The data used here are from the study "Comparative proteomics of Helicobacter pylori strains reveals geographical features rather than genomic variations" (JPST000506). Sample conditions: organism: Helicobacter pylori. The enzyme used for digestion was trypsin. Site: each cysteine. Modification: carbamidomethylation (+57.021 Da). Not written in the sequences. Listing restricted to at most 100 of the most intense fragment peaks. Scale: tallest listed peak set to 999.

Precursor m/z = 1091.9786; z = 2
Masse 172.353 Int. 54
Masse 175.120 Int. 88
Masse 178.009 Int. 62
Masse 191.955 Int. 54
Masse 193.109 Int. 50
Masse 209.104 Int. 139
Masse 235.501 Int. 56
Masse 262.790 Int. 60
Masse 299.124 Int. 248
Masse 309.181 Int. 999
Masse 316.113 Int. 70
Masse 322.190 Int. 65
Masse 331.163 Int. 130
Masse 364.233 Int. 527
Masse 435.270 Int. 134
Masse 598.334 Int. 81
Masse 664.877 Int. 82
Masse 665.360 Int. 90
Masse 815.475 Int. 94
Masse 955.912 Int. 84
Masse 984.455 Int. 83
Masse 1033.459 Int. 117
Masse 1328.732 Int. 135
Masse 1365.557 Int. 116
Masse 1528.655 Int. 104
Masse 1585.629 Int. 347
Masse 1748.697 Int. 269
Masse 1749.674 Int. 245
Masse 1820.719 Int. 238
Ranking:
#1 ILHAYGYGCDECPACQLR | high
Modifications: only the fixed ones
Theoretical neutral mass: 2181.9394 Da
Mass error: +1.5 ppm
Explained intensity: 41%
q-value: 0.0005
From protein: 7-cyano-7-deazaguanine synthase (queC, A0A1A9H877)
Protein positions: 201-218
Taxon: Helicobacter pylori
Precursor neutral mass: 2181.943 Da
What each peak is:
b_3+	364.233
y_13+	1585.629
y_14+	1748.697
b_15-H2O+	1749.674
b_4+	435.270
y_8+	1033.459
y_11+	1365.557
y_1+	175.120
b_5+	598.334
internal-LHA	322.190